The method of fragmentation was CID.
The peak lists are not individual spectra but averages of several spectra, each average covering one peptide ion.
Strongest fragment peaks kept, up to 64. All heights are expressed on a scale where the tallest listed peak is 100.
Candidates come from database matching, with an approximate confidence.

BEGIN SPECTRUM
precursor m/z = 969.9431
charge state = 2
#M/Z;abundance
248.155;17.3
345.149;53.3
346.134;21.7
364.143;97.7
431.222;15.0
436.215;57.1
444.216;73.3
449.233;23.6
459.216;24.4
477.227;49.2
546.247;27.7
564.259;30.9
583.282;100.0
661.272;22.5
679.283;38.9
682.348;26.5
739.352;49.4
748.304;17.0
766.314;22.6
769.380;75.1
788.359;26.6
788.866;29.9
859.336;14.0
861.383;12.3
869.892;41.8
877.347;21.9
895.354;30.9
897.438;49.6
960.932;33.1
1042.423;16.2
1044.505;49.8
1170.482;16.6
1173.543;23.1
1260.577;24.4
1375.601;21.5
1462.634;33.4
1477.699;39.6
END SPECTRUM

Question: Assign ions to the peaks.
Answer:
248.16 y2
436.22 y4
583.28 y5
682.35 y6
769.38 y7
897.44 y8
1044.51 y9
1173.54 y10
1260.58 y11
1375.60 y12
1462.63 y13
788.36 y14²⁺
869.89 y15²⁺
364.14 b3
477.23 b4
564.26 b5
679.28 b6
766.31 b7
895.35 b8
1042.42 b9
1170.48 b10
861.38 y15-NH3²⁺
346.13 b3-H2O
459.22 b4-H2O
546.25 b5-H2O
661.27 b6-H2O
748.30 b7-H2O
877.35 b8-H2O
449.23 a4
960.93 parent-H2O²⁺
788.87 y14²⁺ iso1

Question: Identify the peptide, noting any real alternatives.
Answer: EAYLSDSEFQSVFGMTK (confidence 99%)

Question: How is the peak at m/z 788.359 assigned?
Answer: The peak at m/z 788.359 is the ion y14²⁺, which here means the last 14 residues (LSDSEFQSVFGMTK), charge 2+.

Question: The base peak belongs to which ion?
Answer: m/z 583.282 is identified as y5, representing the last 5 residues (FGMTK), charge 1+.